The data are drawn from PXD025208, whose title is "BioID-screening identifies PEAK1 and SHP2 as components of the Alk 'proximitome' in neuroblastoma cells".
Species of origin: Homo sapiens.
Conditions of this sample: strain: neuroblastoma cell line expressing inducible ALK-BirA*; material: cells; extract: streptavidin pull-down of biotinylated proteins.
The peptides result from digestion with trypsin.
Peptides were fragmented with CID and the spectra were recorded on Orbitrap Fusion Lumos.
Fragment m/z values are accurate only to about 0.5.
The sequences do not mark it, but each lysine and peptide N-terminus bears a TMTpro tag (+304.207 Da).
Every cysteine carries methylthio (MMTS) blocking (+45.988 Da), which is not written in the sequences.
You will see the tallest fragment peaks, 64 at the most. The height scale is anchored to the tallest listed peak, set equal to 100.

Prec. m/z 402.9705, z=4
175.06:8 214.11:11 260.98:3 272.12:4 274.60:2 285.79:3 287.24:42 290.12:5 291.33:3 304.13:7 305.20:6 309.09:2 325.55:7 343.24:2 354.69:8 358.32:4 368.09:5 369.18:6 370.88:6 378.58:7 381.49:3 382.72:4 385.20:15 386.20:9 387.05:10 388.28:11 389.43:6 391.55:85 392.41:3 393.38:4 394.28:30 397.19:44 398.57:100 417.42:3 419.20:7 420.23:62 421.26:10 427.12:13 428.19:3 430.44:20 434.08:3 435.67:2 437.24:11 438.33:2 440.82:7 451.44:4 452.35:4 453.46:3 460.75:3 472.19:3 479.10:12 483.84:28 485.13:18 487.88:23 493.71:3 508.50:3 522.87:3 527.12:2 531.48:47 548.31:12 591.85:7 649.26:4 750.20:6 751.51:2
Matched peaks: 175.06 y_1+, 290.12 y_2+, 427.12 y_3+, 214.11 y_3++, 430.44 y_4++, 287.24 y_4+++, 487.88 y_5++, 531.48 y_6++, 354.69 y_6+++, 397.19 y_7+++, 420.23 b_1+, 548.31 b_2+, 750.20 b_4+, 272.12 y_2-H2O+, 398.57 p-H2O++++, 421.26 b_1+ isotope, 428.19 y_3+ isotope
Peptide: DQSDKHDR - 99%
Mods: only the fixed ones; Chemical formula: C54[13C]14H111N17[15N]4O23; Theoretical neutral mass: 1607.8513 Da; Precursor error: +1.0 ppm; Matched intensity: 53%; Bonds covered: 7 of 7; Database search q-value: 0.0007; Order not shown by the fragments: none